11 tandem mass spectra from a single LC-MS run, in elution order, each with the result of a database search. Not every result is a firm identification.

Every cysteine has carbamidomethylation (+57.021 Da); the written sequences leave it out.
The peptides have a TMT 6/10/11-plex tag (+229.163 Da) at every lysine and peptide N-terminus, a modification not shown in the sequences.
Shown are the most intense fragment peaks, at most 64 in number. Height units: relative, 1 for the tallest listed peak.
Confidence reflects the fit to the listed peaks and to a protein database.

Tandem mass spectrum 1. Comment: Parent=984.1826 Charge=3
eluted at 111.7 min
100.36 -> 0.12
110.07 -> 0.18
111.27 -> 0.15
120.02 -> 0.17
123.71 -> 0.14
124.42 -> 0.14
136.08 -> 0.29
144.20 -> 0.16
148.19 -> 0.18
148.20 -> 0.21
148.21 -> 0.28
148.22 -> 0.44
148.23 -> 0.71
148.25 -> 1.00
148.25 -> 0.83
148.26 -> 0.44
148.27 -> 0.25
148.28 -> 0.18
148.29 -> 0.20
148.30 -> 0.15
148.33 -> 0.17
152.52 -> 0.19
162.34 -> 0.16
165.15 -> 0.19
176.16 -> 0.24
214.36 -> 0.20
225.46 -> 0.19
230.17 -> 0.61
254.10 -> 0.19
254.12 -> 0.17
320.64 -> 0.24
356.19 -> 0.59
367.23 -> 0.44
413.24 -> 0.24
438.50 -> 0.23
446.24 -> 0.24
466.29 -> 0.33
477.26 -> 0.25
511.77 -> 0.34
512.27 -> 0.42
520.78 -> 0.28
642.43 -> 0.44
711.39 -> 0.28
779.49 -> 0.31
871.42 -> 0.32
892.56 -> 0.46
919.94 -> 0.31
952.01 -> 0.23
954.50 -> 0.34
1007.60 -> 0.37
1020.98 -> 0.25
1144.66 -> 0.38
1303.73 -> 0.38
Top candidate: HVMNLESVNTYEGTHDIHALILGR picked at isotope +2
Confidence: highly likely, 90%
Formula: C126[13C]4H207N36[15N]O39S; Calculated monoisotopic mass: 2947.5177 Da; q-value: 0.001; Protein match: Glutaryl-CoA dehydrogenase, mitochondrial (GCDH, A0ABI8ART4); Position in protein: 403-426; Residues the ladder does not order: M3-N4, L5-E6, V8-T14, A19-R24
Peak annotations: {"H immonium": 110.07, "Y immonium": 136.08, "intact tag": 230.17, "b4²⁺": 356.19, "b1": 367.23, "b2": 466.29, "b6²⁺": 477.26, "b7-H2O²⁺": 511.77, "b7-NH3²⁺": 512.27, "b7²⁺": 520.78, "y6": 642.43, "b4": 711.39, "y7": 779.49, "y8": 892.56, "y9": 1007.60, "y10": 1144.66}

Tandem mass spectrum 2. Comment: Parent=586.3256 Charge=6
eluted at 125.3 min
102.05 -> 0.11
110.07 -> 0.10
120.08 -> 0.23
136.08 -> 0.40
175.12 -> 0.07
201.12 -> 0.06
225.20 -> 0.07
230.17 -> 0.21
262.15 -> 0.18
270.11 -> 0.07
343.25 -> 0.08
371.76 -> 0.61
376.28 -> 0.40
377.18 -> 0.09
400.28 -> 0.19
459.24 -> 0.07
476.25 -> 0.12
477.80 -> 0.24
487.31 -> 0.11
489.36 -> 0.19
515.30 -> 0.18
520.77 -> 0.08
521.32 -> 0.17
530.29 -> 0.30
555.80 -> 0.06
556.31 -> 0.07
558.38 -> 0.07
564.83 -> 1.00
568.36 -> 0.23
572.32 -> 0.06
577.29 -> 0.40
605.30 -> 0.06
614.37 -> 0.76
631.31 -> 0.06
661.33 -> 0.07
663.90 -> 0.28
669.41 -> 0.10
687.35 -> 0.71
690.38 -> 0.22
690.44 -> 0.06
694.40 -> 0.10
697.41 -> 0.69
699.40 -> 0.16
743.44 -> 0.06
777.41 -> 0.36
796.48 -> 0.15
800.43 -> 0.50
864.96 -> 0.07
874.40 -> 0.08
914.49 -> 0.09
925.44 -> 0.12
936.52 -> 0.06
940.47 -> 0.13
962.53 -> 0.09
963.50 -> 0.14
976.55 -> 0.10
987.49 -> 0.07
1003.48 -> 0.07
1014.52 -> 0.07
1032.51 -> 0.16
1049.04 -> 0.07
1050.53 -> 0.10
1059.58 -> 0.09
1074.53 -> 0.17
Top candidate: IGPAEVENALAEHPAVAESAVVSSPDPIRK picked at isotope +1
Confidence: almost certain, 98%
Formula: C149[13C]8H257N39[15N]2O49; Calculated monoisotopic mass: 3510.9088 Da; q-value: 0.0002; Protein match: medium-chain acyl-CoA ligase (ACSM1, A0ABI7Z394); Position in protein: 479-508; Residues the ladder does not order: P3-A4, E7-H13, P14-A15, A17-A20, P25-D26, P27-R29
Peak annotations: {"E immonium": 102.05, "H immonium": 110.07, "intact tag": 230.17, "b1": 343.25, "y4²⁺": 371.76, "y1": 376.28, "b2": 400.28, "y6²⁺": 477.80, "y7²⁺": 521.32, "y8²⁺": 564.83, "b4": 568.36, "y9²⁺": 614.37, "y10²⁺": 663.90, "a5": 669.41, "b5": 697.41, "b6": 796.48, "b15²⁺": 864.96, "b16²⁺": 914.49, "y17²⁺": 976.55, "b19-H2O²⁺": 1049.04}

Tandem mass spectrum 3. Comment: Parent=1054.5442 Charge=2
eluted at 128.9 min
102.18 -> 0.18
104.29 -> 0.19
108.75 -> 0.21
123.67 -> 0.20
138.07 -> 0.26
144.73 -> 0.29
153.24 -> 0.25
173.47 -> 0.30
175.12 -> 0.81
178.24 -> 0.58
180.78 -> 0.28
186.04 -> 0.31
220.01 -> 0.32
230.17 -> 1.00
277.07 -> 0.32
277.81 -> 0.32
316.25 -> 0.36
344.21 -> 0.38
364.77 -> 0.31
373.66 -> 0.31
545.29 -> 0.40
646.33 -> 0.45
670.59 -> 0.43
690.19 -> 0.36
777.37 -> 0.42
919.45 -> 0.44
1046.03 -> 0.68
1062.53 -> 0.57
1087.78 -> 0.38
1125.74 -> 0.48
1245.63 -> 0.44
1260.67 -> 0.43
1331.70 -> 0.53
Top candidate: NSNTMAAAALAAPSLGFDR picked at isotope +1
Confidence: highly likely, 90%
Formula: C87[13C]4H148N25[15N]O29S; Calculated monoisotopic mass: 2106.0731 Da; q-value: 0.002; Residues the ladder does not order: S2-N3, A8-A11, A12-D18
Peak annotations: {"y1": 175.12, "intact tag": 230.17, "b1": 344.21, "b3": 545.29, "b4": 646.33, "b5": 777.37, "b7": 919.45, "b11": 1245.63}

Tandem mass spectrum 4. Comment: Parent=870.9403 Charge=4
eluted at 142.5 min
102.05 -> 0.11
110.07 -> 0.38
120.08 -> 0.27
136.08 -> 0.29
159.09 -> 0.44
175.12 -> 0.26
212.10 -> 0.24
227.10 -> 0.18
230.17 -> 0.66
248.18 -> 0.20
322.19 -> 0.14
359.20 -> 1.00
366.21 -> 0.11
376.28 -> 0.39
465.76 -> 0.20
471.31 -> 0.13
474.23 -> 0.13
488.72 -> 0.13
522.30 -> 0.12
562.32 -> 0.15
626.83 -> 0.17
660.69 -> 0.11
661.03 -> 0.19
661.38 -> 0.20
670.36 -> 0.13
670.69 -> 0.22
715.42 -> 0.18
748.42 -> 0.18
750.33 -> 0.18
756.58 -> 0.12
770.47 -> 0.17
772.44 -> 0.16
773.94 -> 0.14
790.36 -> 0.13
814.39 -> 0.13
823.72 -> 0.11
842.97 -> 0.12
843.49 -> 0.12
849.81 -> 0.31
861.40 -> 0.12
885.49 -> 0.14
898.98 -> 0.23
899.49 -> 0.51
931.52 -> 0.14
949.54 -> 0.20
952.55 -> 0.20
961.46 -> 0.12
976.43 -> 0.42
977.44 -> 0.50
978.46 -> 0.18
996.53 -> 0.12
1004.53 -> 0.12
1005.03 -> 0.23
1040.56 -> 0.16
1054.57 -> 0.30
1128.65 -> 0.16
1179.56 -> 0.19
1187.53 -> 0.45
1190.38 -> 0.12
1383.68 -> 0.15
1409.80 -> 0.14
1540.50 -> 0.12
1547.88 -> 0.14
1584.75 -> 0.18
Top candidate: GFQVSLSIYALHHNPNVWPNPEEFDPSR picked at isotope +1
Confidence: highly likely, 90%
Formula: C157[13C]4H232N41[15N]O45; Calculated monoisotopic mass: 3478.7261 Da; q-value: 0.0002; Protein match: Cytochrome P450 family 4 subfamily A member 11 (CYP4A11, A0ABI7ZPL5); Position in protein: 408-435; Residues the ladder does not order: G1-Q3, L6-N14, P15-N16, V17-W18, P19-N20, P21-E22, E23-F24, P26-S27
Peak annotations: {"E immonium": 102.05, "H immonium": 110.07, "F immonium": 120.08, "Y immonium": 136.08, "W immonium": 159.09, "y1": 175.12, "intact tag": 230.17, "int. ALH": 322.19, "y3": 359.20, "y4": 474.23, "y8²⁺": 488.72, "b3": 562.32, "b4": 661.38, "b5": 748.42, "y6": 750.33, "b6-H2O": 843.49, "b14²⁺": 898.98, "b14²⁺ 13C": 899.49, "b7-NH3": 931.52, "y8": 976.43, "y8 13C": 977.44, "b16²⁺": 1004.53, "b16²⁺ 13C": 1005.03, "y10": 1187.53}

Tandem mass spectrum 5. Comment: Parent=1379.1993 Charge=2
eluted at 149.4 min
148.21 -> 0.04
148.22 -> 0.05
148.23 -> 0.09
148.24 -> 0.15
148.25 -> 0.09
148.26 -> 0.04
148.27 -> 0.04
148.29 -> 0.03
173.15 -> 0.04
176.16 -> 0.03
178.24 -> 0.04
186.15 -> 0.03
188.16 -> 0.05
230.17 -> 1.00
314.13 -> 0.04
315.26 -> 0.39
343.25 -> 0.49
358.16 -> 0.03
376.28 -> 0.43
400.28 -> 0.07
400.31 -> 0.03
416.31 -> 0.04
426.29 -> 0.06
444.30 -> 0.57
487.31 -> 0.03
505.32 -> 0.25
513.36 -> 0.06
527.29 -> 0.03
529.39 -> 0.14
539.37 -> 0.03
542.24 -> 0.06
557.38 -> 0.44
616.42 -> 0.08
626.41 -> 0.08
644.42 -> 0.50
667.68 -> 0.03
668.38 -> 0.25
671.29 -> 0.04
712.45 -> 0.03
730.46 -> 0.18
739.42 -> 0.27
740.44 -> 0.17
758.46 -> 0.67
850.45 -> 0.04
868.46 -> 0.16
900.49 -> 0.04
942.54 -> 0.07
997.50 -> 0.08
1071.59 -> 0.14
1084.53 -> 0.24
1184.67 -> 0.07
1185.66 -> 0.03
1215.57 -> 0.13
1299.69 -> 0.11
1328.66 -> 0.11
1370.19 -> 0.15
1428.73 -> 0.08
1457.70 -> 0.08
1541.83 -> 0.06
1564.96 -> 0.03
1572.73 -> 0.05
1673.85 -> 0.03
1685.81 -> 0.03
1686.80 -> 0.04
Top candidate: ITLSNPSELDELMSEEAYEK picked at isotope +1
Confidence: almost certain, 99%
Formula: C114[13C]8H196N24[15N]2O43S; Calculated monoisotopic mass: 2755.3879 Da; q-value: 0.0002; Protein match: Glycine cleavage system H protein (GCSH, A0ABI7WT39); Position in protein: 192-211; Residues the ladder does not order: P6-S7
Peak annotations: {"intact tag": 230.17, "int. PSE": 314.13, "a1": 315.26, "b1": 343.25, "int. ELD": 358.16, "y1": 376.28, "a2": 416.31, "b2-H2O": 426.29, "b2": 444.30, "y2-H2O": 487.31, "y2": 505.32, "a3": 529.39, "b3-H2O": 539.37, "int. PSELD": 542.24, "b3": 557.38, "a4": 616.42, "b4-H2O": 626.41, "b4": 644.42, "y3": 668.38, "int. PSELDE": 671.29, "a5": 730.46, "y4": 739.42, "b5-H2O": 740.44, "b5": 758.46, "y5-H2O": 850.45, "y5": 868.46, "b7": 942.54, "y6": 997.50, "b8": 1071.59, "y7": 1084.53, "b9": 1184.67, "y8": 1215.57, "b10": 1299.69, "y9": 1328.66, "prec-NH3²⁺": 1370.19, "b11": 1428.73, "y10": 1457.70, "b12": 1541.83, "y11": 1572.73, "y12": 1685.81, "y12 13C": 1686.80}

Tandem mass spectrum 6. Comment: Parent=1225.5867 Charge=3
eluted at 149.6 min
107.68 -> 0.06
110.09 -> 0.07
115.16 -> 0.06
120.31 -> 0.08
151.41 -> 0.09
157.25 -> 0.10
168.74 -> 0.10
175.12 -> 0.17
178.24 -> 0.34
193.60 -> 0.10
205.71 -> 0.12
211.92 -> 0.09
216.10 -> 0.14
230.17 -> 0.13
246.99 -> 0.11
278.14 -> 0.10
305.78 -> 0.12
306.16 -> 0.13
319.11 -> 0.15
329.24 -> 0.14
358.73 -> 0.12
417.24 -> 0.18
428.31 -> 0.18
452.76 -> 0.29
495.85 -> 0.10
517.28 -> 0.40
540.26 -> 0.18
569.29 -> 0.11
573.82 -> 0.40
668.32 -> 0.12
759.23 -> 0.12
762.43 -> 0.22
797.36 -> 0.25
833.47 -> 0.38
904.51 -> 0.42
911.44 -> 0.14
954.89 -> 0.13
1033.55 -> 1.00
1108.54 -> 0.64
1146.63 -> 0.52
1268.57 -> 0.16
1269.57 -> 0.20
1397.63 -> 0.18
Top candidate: VVYGGGAAEISCALAVSQEADQCPTLEQYAMR picked at isotope +1
Confidence: more likely than not, 75%
Not ruled out: VVYGGGAAEISCALAVSQEADQ[Deamidated]CPTLEQYAMR - less likely, 10%
Deamidation and a 13C precursor both add about 1 Da.
Peak annotations under the best match: {"y1": 175.12, "int. SQ": 216.10, "intact tag": 230.17, "y2": 306.16, "int. SCA": 319.11, "b1": 329.24, "b2": 428.31, "y4": 540.26, "int. PTLEQ": 569.29, "y5": 668.32, "b6": 762.43, "y6": 797.36, "b7": 833.47, "b8": 904.51, "b9": 1033.55, "y9": 1108.54, "b10": 1146.63, "y10": 1268.57, "y10 13C": 1269.57}

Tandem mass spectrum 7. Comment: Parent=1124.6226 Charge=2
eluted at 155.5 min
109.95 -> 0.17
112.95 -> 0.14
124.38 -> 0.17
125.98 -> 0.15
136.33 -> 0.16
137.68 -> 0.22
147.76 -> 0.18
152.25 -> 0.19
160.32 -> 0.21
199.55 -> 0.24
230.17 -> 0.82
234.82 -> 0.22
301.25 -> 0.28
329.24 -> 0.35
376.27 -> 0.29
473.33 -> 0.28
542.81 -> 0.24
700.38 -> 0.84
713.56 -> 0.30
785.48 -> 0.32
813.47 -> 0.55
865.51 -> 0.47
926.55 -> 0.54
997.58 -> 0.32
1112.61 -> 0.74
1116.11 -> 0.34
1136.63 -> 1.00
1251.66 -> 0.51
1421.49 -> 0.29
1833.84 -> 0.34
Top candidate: VQENLLAN[Deamidated]GVDLVTYITR
Confidence: highly likely, 85%
Not ruled out: another sequence or form - less likely, 15%
Formula: C97[13C]4H167N24[15N]O32; Calculated monoisotopic mass: 2247.2314 Da; Protein match: V-type proton ATPase subunit C (ATP6V1C1, A0ABI7Y5Y2); Position in protein: 87-104; Residues the ladder does not order: Q2-N4, G9-D11, L12-R18
Peak annotations: {"intact tag": 230.17, "a1": 301.25, "b1": 329.24, "b4": 700.38, "b5": 813.47, "y7": 865.51, "b6": 926.55, "b7": 997.58, "b8": 1112.61, "prec-NH3²⁺": 1116.11, "y10": 1136.63, "y11": 1251.66}

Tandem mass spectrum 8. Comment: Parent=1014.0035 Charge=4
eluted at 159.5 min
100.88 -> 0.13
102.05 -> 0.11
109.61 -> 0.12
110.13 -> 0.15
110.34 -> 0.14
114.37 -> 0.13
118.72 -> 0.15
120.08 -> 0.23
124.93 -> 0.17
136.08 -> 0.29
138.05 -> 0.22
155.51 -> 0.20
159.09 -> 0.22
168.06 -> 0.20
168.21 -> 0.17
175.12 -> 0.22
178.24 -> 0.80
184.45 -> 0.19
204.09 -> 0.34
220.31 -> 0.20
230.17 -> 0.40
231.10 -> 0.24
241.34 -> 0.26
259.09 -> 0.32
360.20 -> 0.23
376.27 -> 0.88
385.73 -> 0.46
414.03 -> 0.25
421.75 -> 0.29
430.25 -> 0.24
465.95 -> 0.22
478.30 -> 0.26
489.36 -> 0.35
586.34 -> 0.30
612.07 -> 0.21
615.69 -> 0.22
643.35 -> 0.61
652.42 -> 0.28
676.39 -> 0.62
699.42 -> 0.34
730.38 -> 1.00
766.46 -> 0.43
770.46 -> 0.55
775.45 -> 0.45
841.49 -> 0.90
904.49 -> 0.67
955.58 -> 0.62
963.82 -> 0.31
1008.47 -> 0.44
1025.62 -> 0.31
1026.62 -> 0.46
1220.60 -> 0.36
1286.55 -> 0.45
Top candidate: EAFVVEEEGVGETMTEEQSHSFLTEFINYIK picked at isotope +2
Confidence: highly likely, 90%
Formula: C176[13C]8H278N38[15N]2O60S; Calculated monoisotopic mass: 4049.9862 Da; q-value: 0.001; Protein match: DDRGK domain-containing protein 1 (DDRGK1, A0ABI8AJB5); Position in protein: 184-214; Residues the ladder does not order: E1-A2, F3-V4, G9-E25, F26-I27
Peak annotations: {"E immonium": 102.05, "F immonium": 120.08, "Y immonium": 136.08, "intact tag": 230.17, "y1": 376.27, "b2": 430.25, "y2": 489.36, "y3": 652.42, "b4": 676.39, "y4": 766.46, "b5": 775.45, "b6": 904.49, "y23³⁺": 963.82, "y6": 1026.62}

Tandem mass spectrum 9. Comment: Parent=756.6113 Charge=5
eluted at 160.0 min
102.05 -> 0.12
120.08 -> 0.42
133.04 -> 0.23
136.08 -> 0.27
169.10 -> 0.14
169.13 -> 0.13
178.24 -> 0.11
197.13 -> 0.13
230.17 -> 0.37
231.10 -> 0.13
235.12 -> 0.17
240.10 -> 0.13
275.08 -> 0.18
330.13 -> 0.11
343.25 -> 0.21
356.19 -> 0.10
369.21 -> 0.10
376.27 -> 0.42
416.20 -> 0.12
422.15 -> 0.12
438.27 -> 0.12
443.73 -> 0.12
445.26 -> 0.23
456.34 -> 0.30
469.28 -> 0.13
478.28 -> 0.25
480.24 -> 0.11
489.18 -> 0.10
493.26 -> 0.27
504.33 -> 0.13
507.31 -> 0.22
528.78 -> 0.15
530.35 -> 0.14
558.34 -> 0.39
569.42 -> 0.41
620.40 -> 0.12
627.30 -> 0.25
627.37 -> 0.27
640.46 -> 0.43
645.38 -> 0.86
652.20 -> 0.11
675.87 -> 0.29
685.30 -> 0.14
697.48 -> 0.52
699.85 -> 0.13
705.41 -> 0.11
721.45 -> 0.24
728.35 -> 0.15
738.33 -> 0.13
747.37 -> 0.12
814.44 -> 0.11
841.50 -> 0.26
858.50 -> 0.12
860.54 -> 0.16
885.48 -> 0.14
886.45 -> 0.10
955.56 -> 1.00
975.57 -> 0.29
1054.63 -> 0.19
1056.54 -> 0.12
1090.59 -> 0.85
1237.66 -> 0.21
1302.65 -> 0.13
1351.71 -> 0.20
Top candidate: TNLSPVSDCVQQVVELLQEQNIVPHTIMK picked at isotope +1
Confidence: highly likely, 90%
Formula: C159[13C]8H279N41[15N]2O51S2; Calculated monoisotopic mass: 3777.0211 Da; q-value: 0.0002; Protein match: 3'-phosphoadenosine 5'-phosphosulfate synthase 2 (PAPSS2, A0ABI7WD07); Position in protein: 205-233; Residues the ladder does not order: T1-N2, P5-V6, S7-V10, Q11-E19, Q20-I22
Peak annotations: {"E immonium": 102.05, "C(cam) immonium": 133.04, "intact tag": 230.17, "int. VQQ": 356.19, "y1": 376.27, "b2": 445.26, "y6-H2O²⁺": 469.28, "y6²⁺": 478.28, "y2": 507.31, "a3": 530.35, "b3": 558.34, "y3": 620.40, "b4-H2O": 627.37, "b4": 645.38, "y10²⁺": 705.41, "y4": 721.45, "b6": 841.50, "y5": 858.50, "y6": 955.56, "y7": 1054.63, "b10": 1302.65}

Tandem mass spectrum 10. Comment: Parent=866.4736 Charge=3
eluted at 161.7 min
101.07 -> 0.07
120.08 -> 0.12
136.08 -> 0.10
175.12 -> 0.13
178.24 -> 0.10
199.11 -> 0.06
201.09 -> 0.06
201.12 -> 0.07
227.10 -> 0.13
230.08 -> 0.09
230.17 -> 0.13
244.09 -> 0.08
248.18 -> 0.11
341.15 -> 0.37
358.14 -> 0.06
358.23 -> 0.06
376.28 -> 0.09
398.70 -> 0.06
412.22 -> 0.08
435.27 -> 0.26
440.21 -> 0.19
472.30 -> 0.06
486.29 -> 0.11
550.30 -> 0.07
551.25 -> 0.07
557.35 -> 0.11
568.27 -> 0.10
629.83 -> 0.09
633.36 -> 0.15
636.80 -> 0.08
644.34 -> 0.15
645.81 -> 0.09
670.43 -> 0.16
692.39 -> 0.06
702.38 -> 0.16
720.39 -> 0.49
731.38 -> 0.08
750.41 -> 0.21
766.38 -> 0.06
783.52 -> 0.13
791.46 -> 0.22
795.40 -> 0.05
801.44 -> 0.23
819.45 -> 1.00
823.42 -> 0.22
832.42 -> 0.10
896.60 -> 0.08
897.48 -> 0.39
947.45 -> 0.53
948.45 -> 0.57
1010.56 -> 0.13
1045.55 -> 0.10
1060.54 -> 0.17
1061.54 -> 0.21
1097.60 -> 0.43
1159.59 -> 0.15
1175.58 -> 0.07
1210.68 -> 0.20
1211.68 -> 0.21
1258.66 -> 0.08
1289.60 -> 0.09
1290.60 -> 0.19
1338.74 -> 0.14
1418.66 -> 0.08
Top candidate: QQFSVPENVQLSLFSIDFLR picked at isotope +1
Confidence: almost certain, 99%
Formula: C117[13C]4H187N28[15N]O34; Calculated monoisotopic mass: 2595.3900 Da; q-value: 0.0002; Protein match: FAD-dependent oxidoreductase domain-containing protein 1 (FOXRED1, A0ABI7YWZ9); Position in protein: 158-177; Residues the ladder does not order: P6-E7, S15-I16, F18-L19
Peak annotations: {"Q immonium": 101.07, "F immonium": 120.08, "y1": 175.12, "int. PE-CO": 199.11, "int. LS": 201.12, "int. PE": 227.10, "intact tag": 230.17, "int. EN": 244.09, "int. PEN": 341.15, "b1": 358.23, "y3": 435.27, "int. VPEN": 440.21, "b2": 486.29, "y4": 550.30, "int. PENVQ": 568.27, "b3": 633.36, "a4": 692.39, "b4-H2O": 702.38, "b4": 720.39, "y6": 750.41, "a5": 791.46, "b5-H2O": 801.44, "b5": 819.45, "y7": 897.48, "y8": 1010.56, "b7": 1045.55, "y9": 1097.60, "b8": 1159.59, "y10": 1210.68, "y10 13C": 1211.68, "b9": 1258.66, "y11": 1338.74}

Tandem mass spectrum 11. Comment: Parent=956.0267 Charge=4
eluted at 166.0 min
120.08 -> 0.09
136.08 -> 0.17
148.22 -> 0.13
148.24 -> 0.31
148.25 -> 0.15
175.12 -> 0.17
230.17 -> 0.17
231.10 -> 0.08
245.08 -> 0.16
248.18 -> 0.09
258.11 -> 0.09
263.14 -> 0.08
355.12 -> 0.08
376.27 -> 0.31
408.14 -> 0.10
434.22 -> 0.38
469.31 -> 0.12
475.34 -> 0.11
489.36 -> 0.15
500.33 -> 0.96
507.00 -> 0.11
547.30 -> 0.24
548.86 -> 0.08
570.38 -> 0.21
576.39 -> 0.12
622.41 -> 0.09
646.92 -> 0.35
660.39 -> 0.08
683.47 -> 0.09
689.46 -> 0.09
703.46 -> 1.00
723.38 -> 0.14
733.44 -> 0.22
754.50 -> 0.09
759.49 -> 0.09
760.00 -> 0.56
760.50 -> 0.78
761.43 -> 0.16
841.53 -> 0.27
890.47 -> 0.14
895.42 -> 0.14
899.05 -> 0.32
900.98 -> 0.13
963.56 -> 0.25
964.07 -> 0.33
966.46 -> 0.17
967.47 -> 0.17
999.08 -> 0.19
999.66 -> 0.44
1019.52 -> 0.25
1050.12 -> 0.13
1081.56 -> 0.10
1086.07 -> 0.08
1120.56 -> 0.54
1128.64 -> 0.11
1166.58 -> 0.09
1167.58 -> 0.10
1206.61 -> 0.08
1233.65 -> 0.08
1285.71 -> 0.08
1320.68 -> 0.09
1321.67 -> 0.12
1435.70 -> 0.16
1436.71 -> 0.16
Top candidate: AILKDPPVILYDEATSSLDSITEETILGAMR picked at isotope +1
Confidence: almost certain, 99%
Formula: C164[13C]8H285N37[15N]2O55S; Calculated monoisotopic mass: 3819.0633 Da; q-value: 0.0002; Protein match: Iron-sulfur clusters transporter ABCB7, mitochondrial (ABCB7, A0ABI7VSJ8); Position in protein: 596-626; Residues the ladder does not order: A1-D5, P7-V8, T15-L18, G28-M30
Peak annotations: {"Y immonium": 136.08, "y1": 175.12, "intact tag": 230.17, "int. TE": 231.10, "int. DE": 245.08, "int. YDE": 408.14, "y4": 434.22, "b5²⁺": 500.33, "y5": 547.30, "b6²⁺": 548.86, "b8²⁺": 646.92, "y6": 660.39, "b9²⁺": 703.46, "b10²⁺": 760.00, "b10²⁺ 13C": 760.50, "y7": 761.43, "b11²⁺": 841.53, "y8": 890.47, "b12²⁺": 899.05, "b13²⁺": 963.56, "b13²⁺ 13C": 964.07, "b14²⁺": 999.08, "b5": 999.66, "y9": 1019.52, "y10": 1120.56, "y11": 1233.65, "b20-NH3²⁺": 1285.71, "y12": 1320.68, "y12 13C": 1321.67, "y13": 1435.70, "y13 13C": 1436.71}

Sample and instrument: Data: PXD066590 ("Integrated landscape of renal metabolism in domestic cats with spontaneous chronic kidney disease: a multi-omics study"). The biological material was derived from Felis catus. Recorded for this sample: material: kidney cortex. Peptides were produced with trypsin as the protease. The instrument was Orbitrap Fusion Lumos.